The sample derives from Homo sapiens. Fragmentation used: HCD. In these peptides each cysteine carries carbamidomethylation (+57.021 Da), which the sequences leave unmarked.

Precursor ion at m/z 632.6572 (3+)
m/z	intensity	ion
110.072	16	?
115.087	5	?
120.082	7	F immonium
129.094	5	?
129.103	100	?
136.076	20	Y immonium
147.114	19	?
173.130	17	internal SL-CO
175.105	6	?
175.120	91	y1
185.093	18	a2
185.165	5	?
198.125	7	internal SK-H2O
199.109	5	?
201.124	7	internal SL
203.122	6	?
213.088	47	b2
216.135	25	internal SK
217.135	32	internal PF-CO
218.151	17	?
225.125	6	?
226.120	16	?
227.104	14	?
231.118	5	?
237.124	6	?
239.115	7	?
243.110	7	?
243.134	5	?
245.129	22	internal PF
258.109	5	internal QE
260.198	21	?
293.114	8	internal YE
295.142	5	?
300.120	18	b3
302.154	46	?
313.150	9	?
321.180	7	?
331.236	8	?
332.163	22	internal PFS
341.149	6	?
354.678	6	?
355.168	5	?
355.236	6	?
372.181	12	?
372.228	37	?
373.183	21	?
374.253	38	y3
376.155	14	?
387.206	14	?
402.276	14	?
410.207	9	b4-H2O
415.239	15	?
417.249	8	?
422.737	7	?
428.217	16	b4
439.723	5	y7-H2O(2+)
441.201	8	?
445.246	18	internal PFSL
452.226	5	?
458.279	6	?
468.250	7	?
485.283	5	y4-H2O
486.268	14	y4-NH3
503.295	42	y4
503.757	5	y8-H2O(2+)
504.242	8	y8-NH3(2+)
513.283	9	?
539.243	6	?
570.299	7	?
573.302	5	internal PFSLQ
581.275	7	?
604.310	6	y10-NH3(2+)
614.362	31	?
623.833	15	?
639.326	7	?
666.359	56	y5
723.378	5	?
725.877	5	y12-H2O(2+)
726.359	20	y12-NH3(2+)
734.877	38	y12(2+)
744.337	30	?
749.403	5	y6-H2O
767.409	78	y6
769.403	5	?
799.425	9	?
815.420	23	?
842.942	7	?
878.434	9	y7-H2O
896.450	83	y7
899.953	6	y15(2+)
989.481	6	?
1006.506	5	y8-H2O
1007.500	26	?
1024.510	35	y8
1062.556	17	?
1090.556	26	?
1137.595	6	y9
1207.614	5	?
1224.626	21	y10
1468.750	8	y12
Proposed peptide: PDSKPFSLQETYEAKR
Certainty: 0.99
Alternative assignments: none
Mods: none
Elemental formula: C84H130N22O28
Monoisotopic mass: 1894.9425 Da
Intensity explained: 54%
Backbone bonds with an ion: 13 of 15
Measured neutral mass: 1894.950 Da
Residues whose order the peaks leave open: P5-F6, A14-K15